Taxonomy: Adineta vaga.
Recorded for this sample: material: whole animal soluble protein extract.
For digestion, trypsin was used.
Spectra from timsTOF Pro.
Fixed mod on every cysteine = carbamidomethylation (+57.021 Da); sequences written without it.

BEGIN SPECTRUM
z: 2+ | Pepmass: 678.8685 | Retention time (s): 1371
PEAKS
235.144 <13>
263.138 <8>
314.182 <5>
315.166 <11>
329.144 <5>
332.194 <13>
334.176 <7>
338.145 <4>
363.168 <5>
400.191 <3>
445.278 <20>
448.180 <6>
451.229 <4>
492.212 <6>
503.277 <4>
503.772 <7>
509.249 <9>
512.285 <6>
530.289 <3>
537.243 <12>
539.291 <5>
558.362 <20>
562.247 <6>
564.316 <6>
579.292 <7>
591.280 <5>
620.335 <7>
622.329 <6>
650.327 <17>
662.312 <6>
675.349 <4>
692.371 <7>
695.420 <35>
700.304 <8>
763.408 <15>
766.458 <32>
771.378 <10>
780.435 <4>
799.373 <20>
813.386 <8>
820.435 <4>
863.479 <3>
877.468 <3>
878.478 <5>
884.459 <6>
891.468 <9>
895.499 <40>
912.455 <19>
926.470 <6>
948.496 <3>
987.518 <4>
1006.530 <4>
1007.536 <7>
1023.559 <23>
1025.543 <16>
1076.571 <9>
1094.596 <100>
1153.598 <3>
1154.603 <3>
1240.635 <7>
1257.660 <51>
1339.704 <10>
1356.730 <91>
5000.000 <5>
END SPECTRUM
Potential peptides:
1. VYAQEAHIIQGK, 0.99
Formula: C61H97N17O18
Monoisotopic mass: 1355.7197 Da
Intensity explained: 78%
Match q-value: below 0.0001
From protein: RRM domain-containing protein (XAT740_LOCUS23737, A0A814WJP5)
Location: 184-195
Observed mass: 1355.722 Da
Order taken from the database: G11-K12
Fragment matches: 1094.596 = y10, 1356.730 = prec, 1257.660 = y11, 895.499 = y8, 695.420 = y6, 766.458 = y7, 1023.559 = y9, 445.278 = y4, 558.362 = y5, 799.373 = b7, 912.455 = b8, 1025.543 = b9, 235.144 = a2, 332.194 = y3, 315.166 = y3-17, 771.378 = a7, 263.138 = b2, 1007.536 = b9-18, 334.176 = b3, 1240.635 = y11-17, 503.772 = y9-17^2+, 512.285 = y9^2+, 492.212 = internal-YAQE, 884.459 = a8, 662.312 = b6, 363.168 = internal-YAQ, 591.280 = b5, 314.182 = y3-18, 329.144 = internal-AQE, 539.291 = y10-17^2+, 878.478 = y8-17, 503.277 = y9-18^2+, 1006.530 = y9-17, 451.229 = internal-EAHI, 338.145 = internal-EAH, 1154.603 = b10 isotope, 1153.598 = b10, 400.191 = b7^2+